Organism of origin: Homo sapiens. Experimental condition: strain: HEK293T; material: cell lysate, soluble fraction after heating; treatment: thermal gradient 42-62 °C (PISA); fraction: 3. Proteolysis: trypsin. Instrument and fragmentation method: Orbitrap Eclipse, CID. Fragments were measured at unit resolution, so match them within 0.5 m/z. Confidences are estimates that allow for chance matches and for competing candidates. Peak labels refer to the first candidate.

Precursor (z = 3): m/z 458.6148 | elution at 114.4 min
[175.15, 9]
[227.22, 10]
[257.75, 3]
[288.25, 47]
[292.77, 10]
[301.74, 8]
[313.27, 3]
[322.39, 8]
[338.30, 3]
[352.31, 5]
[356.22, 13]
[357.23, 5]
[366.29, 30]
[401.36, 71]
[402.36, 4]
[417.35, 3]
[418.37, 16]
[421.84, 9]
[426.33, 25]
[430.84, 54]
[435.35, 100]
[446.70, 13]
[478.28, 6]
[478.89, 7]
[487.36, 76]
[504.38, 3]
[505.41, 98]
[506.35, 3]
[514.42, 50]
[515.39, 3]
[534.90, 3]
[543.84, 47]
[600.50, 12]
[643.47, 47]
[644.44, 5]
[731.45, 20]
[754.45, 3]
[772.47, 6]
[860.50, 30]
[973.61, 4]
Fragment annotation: 175.15 = y1, 288.25 = y2, 401.36 = y3, 514.42 = y4, 257.75 = y4++, 643.47 = y5, 322.39 = y5++, 772.47 = y6, 435.35 = y7++, 418.37 = b1, 505.41 = b2, 301.74 = b3++, 731.45 = b4, 366.29 = b4++, 860.50 = b5, 430.84 = b5++, 973.61 = b6, 543.84 = b7++, 600.50 = b8++, 313.27 = y5-H2O++, 754.45 = y6-H2O, 426.33 = y7-H2O++, 421.84 = b5-H2O++, 534.90 = b7-H2O++, 487.36 = b6++ or b2-H2O, 402.36 = y3 13C, 506.35 = b2 13C, 515.39 = y4 13C, 644.44 = y5 13C
What it could be:
- [TMTpro]-LSPEELLLR 99%
Mods: a TMTpro tag on the N-terminus
Molecular formula: C56[13C]7H109N13[15N]2O18
Monoisotopic mass: 1372.8251 Da
Error: -1.8 ppm
Backbone bonds with an ion: 8 of 8
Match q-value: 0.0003
Neutral mass: 1372.823 Da